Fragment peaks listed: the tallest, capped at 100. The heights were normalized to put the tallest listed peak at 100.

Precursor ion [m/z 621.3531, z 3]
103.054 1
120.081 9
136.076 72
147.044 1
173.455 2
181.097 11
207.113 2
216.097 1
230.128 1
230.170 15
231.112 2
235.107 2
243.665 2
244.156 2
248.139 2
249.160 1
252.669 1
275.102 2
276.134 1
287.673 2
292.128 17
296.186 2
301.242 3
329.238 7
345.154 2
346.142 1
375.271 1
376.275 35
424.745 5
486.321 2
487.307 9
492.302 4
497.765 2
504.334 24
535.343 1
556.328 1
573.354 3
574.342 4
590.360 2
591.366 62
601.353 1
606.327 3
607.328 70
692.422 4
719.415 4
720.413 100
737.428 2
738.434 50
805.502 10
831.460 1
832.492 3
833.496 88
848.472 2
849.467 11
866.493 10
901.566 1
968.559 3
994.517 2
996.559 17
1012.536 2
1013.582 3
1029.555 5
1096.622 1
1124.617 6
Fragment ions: y1 at 376.275, y2 at 504.334, y2 2+ at 252.669, y3 at 591.366, y3 2+ at 296.186, y4 at 738.434, y5 at 866.493, y6 at 1029.555, b1 at 329.238, b2 at 492.302, b3 at 607.328, b4 at 720.413, b5 at 833.496, b6 at 996.559, b7 at 1124.617, y2-H2O at 486.321, y2-NH3 at 487.307, y2-NH3 2+ at 244.156, y3-H2O at 573.354, y3-NH3 at 574.342, y3-NH3 2+ at 287.673, y5-NH3 at 849.467, y5-H2O 2+ at 424.745, y6-NH3 at 1012.536, a1 at 301.242, a4 at 692.422, a5 at 805.502, a6 at 968.559, a7 at 1096.622, FS-CO internal at 207.113, SQ internal at 216.097, FS internal at 235.107, QF-CO internal at 248.139, QF internal at 276.134, YQ internal at 292.128, imm(F) at 120.081, imm(Y) at 136.076, intact tag at 230.170
Top candidate: [TMT6plex]-VYDLIYQFSQK[TMT6plex]
Conf.: confident
Elemental formula: C83[13C]8H138N16[15N]2O23 | Calculated monoisotopic mass: 1861.0391 Da | Intensity explained: 92% | Cleavages seen: 10 of 10 | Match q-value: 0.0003 | Protein: MLP-like protein 329 (MLP329, Q9ZVF2) | Order not fixed by the main ion series: none

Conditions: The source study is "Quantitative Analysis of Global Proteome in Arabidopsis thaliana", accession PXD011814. Sample organism: Arabidopsis thaliana. Sample conditions: material: seedling. Digestion of the proteins employed trypsin. Spectra from Q Exactive, fragmentation method HCD.